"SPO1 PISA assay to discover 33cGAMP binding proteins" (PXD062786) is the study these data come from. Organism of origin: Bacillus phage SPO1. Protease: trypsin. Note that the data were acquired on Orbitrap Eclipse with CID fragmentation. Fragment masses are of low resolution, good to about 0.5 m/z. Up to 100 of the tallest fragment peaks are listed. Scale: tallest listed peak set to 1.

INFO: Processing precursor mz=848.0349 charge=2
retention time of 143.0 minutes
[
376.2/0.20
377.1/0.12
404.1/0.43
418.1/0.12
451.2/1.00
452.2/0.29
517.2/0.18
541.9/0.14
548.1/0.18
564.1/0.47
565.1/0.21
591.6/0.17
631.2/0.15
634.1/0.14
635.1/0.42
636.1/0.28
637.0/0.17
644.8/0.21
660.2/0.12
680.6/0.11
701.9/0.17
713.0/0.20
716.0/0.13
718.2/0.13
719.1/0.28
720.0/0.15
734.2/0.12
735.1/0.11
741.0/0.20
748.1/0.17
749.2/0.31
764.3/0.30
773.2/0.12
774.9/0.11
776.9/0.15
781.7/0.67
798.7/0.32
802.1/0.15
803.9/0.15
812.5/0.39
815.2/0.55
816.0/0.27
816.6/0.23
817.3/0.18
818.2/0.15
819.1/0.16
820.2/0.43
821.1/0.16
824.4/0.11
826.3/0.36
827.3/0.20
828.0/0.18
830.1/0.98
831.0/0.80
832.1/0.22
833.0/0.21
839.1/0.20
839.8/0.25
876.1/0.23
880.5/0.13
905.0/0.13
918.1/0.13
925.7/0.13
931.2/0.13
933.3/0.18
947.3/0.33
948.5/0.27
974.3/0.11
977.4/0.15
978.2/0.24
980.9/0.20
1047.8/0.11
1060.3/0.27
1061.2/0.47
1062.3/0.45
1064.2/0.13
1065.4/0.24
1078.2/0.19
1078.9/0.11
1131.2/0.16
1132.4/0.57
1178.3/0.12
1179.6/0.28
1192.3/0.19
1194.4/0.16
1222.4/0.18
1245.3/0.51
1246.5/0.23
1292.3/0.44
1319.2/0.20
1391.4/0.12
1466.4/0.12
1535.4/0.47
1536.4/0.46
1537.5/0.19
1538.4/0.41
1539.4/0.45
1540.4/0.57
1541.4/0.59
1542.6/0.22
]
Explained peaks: a1 at 376.2, b1 at 404.1, y1 at 451.2, y1 isotope at 452.2, b2 at 517.2, y2 at 564.1, y2 isotope at 565.1, b3 at 631.2, y3 at 635.1, b4 at 718.2, y4 at 748.1, b5 or y5 at 819.1, prec-H2O²⁺ at 839.1, b6 or y6 at 876.1, b7 at 947.3, y7 at 977.4, b8 at 1060.3
ID: (tmtpro)-VLNSTGALALK(tmtpro), near certain
PTMs: a TMTpro tag on the N-terminus and a TMTpro tag on K11 | Elemental formula: C64[13C]14H137N15[15N]4O21 | Theoretical neutral mass: 1694.0588 Da | Error: -2.1 ppm | Matched intensity: 19% | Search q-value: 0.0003